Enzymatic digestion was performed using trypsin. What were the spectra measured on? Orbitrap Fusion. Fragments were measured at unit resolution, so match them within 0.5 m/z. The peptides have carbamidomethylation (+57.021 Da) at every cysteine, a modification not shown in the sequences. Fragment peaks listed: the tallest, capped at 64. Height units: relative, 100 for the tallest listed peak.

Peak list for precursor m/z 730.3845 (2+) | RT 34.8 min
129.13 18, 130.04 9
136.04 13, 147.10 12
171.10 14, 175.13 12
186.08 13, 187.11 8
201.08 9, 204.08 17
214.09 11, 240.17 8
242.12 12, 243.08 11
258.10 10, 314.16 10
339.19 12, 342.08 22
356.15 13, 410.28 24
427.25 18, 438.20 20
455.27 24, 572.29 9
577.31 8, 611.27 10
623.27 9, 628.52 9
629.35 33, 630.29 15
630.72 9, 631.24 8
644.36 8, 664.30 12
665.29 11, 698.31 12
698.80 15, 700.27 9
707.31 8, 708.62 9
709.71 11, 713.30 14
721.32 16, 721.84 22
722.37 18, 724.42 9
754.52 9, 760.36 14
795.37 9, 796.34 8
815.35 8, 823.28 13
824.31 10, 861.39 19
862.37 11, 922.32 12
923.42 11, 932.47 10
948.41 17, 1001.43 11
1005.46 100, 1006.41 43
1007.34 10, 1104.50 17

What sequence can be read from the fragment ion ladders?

The neutral mass calculated from the precursor m/z 730.3845 and charge 2+ is 1458.754 Da.

y ladder, read from the C-terminal end, beginning with water plus a proton (19.018):
y1 147.10: +128.08 = K/Q
y2 204.08: +56.98 = G
y(n) 572.29: +368.21 = an unassigned stretch
y(n) 629.35: +57.06 = G
y(n) 760.36: +131.01 = M
y(n) 861.39: +101.03 = T
y(n) 948.41: +87.02 = S
y(n) 1005.46: +57.05 = G
y(n) 1104.50: +99.04 = V
Taking the last y ion from MH+ leaves 355.26 = an unassigned stretch

b series, read from the N-terminus, beginning at a proton (1.007):
b2 171.10: +170.09 = a gap (could be A + V, or G + L/I, in either order)
b3 242.12: +71.02 = A
b4 356.15: +114.03 = N
b5 455.27: +99.12 = V
b(n) 700.27: +245.00 = a gap (could be M + N, in either order)

These singly charged ions give only part of the sequence: <170.09>ANVGSTMG<368.21>G(K/Q).

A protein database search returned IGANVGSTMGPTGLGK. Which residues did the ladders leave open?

170.09: IG, 170.106 by calculation
368.21: PTGL, 368.206 by calculation
The whole peptide comes to 1458.750 Da, against 1458.754 measured.

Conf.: 99%
Fragment ions:
147.10 y1
171.10 b2
186.08 y2-H2O
204.08 y2
214.09 a3
242.12 b3
339.19 b4-NH3
356.15 b4
427.25 a5
438.20 b5-NH3
455.27 b5
572.29 y6
611.27 y7-H2O
629.35 y7
630.29 y7 isotope
700.27 b8
721.32 prec-H2O++
760.36 y8
861.39 y9
862.37 y9 isotope
948.41 y10
1005.46 y11
1006.41 y11 isotope
1104.50 y12